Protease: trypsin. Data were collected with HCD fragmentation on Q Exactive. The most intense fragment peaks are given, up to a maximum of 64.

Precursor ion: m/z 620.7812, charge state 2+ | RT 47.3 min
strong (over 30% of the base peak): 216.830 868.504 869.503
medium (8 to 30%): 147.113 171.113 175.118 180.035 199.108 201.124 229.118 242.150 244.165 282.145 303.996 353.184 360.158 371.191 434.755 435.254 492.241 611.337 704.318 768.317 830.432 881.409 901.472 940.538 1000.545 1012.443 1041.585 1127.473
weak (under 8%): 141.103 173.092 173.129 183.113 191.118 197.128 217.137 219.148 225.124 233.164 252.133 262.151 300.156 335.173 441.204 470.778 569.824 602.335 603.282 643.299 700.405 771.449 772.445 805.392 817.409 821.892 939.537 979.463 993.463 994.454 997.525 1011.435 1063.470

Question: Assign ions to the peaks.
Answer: 175.118 -> y1, 201.124 -> a2, 229.118 -> b2, 262.151 -> y2, 360.158 -> b3, 441.204 -> y7^2, 492.241 -> y4, 704.318 -> y6-CH4SO, 768.317 -> y6, 817.409 -> y7-CH4SO, 881.409 -> y7, 1012.443 -> y8, 1063.470 -> y9-CH4SO, 1127.473 -> y9

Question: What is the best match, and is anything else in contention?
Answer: LDMLM[Oxidation]ETESR
Estimated confidence: 0.99
Competing matches: nothing close
Apparently also in the isolation window: TPTAPAVNLAGAR, 2+, precursor 619.85. Ions: 199.108 -> b2, 300.156 -> b3, 371.191 -> b4, 700.405 -> y7, 771.449 -> y8, 868.504 -> y9, 939.537 -> y10